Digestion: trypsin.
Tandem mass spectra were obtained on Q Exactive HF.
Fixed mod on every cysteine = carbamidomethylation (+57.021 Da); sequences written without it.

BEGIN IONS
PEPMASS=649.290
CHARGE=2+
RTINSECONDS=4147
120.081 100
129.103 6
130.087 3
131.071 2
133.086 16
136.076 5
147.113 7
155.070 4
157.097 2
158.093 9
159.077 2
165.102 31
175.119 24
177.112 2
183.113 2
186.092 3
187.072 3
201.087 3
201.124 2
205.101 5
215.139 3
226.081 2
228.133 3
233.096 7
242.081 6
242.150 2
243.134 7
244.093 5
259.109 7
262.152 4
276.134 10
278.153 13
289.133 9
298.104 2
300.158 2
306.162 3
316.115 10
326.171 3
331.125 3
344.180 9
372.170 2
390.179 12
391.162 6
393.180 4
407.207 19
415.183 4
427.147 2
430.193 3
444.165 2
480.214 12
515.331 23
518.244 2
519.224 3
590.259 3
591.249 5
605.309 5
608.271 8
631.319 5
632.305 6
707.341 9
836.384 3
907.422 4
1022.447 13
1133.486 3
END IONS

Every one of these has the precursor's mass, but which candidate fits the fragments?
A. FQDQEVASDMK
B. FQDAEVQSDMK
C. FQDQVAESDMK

The peptide is FQDAEVQSDMK (B). The b and y ions that match come to 10 for A, 12 for B and 10 for C.

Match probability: 0.99
Peak labels: immonium F (120.081), y1-18 (129.103), y1-17 (130.087), y1 (147.113), internal DA-28 (159.077), internal DA (187.072), internal AE (201.087), internal VQ (228.133), internal QD (244.093), b2-17 (259.109), b2 (276.134), y2 (278.153), internal DAE-18 (298.104), internal AEV (300.158), internal DAE (316.115), internal QSD (331.125), b3 (391.162), y3 (393.180), internal DAEV (415.183), internal VQSD (430.193), y4 (480.214), y5-18 (590.259), b5 (591.249), y5 (608.271), y6 (707.341), y7 (836.384), y8 (907.422), y9 (1022.447), y10-17 (1133.486)